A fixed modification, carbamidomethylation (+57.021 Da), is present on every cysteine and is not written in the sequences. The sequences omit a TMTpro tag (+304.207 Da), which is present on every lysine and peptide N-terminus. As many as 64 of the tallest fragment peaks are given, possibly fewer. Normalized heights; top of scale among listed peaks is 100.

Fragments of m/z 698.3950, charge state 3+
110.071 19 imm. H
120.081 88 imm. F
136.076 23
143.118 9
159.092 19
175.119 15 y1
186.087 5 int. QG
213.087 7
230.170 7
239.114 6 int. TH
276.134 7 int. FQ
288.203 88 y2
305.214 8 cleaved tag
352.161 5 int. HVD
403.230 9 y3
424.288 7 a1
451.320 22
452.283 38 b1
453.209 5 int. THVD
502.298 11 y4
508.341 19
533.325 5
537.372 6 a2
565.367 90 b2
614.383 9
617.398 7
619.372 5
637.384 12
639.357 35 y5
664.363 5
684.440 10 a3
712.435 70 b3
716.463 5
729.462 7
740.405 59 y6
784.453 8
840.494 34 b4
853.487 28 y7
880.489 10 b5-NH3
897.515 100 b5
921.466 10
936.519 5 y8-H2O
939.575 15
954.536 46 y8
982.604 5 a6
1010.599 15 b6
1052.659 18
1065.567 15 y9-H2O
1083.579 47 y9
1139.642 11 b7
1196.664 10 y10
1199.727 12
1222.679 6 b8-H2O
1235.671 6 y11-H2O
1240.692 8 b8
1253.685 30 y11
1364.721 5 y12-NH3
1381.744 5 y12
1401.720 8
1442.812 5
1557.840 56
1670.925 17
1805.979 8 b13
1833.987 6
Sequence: FLFQGLETLTHVDLR
P(correct): 99%
Explained intensity: 76% | Backbone bonds with an ion: 14 of 14 | Protein: Leucine-rich repeat LGI family, member 4 (Lgi4, F7FDT1) | Location: 142-156 | Protein's organism: Rattus norvegicus

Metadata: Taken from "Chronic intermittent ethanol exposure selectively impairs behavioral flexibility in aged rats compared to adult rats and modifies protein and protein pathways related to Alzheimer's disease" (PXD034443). Origin (species): Rattus norvegicus. Experimental condition: material: hippocampus; time: young adult (8 weeks old at start); tmt mix: ethanol gavage and water gavage rats; fraction: 19. The protein sample was treated with trypsin for digestion. Acquisition instrument: Q Exactive HF.